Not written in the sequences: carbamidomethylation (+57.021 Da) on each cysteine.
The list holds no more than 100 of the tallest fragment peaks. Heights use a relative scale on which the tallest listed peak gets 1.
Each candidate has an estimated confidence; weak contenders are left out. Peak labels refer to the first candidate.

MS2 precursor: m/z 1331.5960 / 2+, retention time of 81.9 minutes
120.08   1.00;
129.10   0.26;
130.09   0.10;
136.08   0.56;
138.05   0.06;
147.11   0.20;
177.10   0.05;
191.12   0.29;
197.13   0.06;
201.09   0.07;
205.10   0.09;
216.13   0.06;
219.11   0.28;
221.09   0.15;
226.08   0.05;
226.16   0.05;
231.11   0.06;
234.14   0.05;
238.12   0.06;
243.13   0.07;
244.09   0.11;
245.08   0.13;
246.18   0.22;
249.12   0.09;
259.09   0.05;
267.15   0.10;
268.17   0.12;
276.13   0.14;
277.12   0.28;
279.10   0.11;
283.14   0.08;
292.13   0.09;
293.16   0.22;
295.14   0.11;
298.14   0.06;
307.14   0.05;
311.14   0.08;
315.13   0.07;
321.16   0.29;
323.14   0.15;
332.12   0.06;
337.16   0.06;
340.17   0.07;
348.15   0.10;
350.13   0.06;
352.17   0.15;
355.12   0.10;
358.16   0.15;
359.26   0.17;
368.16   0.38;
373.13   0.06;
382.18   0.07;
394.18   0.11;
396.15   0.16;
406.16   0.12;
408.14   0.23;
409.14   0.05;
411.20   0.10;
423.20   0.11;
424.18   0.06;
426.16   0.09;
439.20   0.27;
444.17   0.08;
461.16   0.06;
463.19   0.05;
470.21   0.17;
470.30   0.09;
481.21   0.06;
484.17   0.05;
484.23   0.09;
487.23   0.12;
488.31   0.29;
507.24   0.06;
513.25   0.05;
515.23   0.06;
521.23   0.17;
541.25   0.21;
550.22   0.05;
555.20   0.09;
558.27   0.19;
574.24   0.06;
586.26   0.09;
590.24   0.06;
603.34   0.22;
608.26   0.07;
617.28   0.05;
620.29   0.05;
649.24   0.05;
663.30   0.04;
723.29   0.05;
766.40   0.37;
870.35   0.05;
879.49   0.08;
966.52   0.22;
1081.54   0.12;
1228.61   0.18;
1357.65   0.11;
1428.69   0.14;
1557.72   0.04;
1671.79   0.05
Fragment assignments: 120.08 imm(F) | 129.10 y1-18 | 130.09 y1-17 | 136.08 imm(Y) | 147.11 y1 | 177.10 internal GF-28 | 191.12 a2 | 201.09 internal EA | 205.10 internal GF | 219.11 b2 | 221.09 internal YG | 226.08 internal EN-18 | 243.13 internal EL | 244.09 internal EN | 245.08 internal DE | 246.18 y2 | 249.12 internal FE-28 | 267.15 internal FF-28 | 277.12 internal FE | 279.10 internal YD | 283.14 internal FY-28 | 295.14 internal FF | 311.14 internal FY | 315.13 internal NEA | 332.12 internal FDS-18 | 348.15 internal AEF | 350.13 internal FDS | 352.17 internal GFF | 355.12 internal EEN-18 | 358.16 internal DEL | 359.26 y3 | 368.16 internal FYG | 373.13 internal EEN | 382.18 b3 | 406.16 internal FEE | 408.14 internal YDE | 411.20 a4 | 424.18 internal FFE | 439.20 b4 | 444.17 internal ENEA | 470.30 y4-18 | 481.21 internal GFFE | 488.31 y4 | 515.23 internal FYGF | 521.23 internal IYDE | 558.27 a5 | 586.26 b5 | 603.34 y5 | 766.40 y6 | 879.49 y7 | 966.52 y8 | 1081.54 y9 | 1228.61 y10 | 1357.65 y11 | 1428.69 y12 | 1557.72 y13
Putative peptide: AFYGFFEENEAEFDSIYDELVK
Probability correct: 0.99
Mods: none
Molecular formula: C125H168N24O41
Precursor error: -0.9 ppm
Explained intensity: 71%
Backbone bonds with an ion: 17 of 21
Protein match: Oligoendopeptidase F, putative (TDE_2738, Q73J38)
Observed mass: 2661.177 Da
Order taken from the database: A1-F2, F6-N9

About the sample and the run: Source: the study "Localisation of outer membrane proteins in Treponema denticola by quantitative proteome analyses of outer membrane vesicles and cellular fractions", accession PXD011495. The material is from Treponema denticola ATCC 35405. Recorded for this sample: strain: ATCC 35405. The proteins had been digested by trypsin. What were the spectra measured on? Q Exactive.